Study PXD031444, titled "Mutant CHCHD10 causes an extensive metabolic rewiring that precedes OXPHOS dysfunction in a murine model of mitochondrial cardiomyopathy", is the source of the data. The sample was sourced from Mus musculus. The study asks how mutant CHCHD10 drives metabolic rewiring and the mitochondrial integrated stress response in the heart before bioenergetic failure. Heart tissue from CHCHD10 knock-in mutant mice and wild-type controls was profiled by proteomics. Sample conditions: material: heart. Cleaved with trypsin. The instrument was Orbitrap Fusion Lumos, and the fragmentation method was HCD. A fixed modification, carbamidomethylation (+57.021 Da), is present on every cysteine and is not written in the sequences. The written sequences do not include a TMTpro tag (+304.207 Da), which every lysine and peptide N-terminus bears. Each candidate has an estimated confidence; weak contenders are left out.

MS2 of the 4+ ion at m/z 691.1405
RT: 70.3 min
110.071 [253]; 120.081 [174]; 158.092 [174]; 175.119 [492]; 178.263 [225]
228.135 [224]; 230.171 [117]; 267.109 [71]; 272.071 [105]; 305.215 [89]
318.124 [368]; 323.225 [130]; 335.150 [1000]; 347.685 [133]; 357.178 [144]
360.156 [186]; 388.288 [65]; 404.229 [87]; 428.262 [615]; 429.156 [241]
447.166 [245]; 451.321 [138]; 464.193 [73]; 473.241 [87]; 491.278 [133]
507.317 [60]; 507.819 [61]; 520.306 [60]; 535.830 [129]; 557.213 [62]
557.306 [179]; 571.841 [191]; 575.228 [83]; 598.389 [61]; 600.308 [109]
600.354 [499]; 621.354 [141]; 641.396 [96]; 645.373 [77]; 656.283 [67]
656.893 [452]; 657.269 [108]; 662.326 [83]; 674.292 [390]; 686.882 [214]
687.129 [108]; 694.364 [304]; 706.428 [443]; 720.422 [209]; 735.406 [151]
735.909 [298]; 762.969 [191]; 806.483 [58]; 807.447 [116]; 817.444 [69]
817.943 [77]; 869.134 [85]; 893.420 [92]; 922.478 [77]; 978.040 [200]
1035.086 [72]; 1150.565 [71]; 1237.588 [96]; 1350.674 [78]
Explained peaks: 428.262 -> y4 | 600.354 -> b5++ | 175.119 -> y1 | 656.893 -> b6++ | 706.428 -> b7++ | 694.364 -> y6 | 110.071 -> H immonium | 686.882 -> parent-NH3++++ | 978.040 -> b12++ | 762.969 -> b8++ | 557.306 -> y5 | 120.081 -> F immonium | 158.092 -> y1-NH3 | 347.685 -> y6++ | 491.278 -> b2 | 535.830 -> b4++ | 807.447 -> y7 | 687.129 -> parent-NH3++++ isotope | 1237.588 -> y11 | 305.215 -> tag ion | 404.229 -> y7++ | 1350.674 -> y12 | 922.478 -> y8 | 267.109 -> internal HE | 1150.565 -> y10 | 806.483 -> b9++
Best candidate: ADFKELVLSNNDLHEPGVR (good, 90%)
Formula: C110[13C]14H199N29[15N]4O37 | Calculated monoisotopic mass: 2760.5056 Da | Intensity explained: 47% | Bond coverage: 13 of 18 | Taxon: Mus musculus | Precursor neutral mass: 2760.533 Da